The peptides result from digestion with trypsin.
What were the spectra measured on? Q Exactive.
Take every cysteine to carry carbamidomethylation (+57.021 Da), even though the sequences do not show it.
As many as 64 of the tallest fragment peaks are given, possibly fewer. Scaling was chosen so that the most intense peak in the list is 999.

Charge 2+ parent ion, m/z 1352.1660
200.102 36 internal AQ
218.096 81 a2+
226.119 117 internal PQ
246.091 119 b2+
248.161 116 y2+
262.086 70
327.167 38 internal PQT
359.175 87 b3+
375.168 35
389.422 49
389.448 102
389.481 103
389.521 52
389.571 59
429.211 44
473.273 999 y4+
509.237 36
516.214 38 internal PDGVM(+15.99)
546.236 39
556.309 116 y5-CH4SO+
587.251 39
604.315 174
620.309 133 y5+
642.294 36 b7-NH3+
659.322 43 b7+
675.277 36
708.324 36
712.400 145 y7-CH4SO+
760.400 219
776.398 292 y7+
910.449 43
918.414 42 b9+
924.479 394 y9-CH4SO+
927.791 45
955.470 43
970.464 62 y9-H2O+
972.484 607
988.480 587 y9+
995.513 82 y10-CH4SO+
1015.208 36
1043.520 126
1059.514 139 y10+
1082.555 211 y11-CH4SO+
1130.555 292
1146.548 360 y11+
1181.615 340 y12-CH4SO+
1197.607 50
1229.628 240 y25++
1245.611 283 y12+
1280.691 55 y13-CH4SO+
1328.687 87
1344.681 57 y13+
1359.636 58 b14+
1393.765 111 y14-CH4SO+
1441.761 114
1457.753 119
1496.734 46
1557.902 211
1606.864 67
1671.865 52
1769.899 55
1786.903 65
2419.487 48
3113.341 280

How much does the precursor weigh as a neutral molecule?
2702.317 Da, found by subtracting 1.00728 from the m/z and multiplying the difference by 2.

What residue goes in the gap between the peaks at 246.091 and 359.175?
Subtraction gives 113.084, which matches the residue mass of leucine or isoleucine (L/I) (113.084).

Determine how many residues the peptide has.
It contains 27 residues.

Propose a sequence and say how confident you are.
NMITGAAQMDGGVLVVSAPDGVM(+15.99)PQTK
Match confidence: 99%

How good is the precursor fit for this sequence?
The calculated m/z is 1352.1612, so the error is +3.6 ppm.

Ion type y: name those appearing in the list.
y2, y4, y5, y7, y9, y10, y11, y12, y13 and y25.

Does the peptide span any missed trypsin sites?
Zero.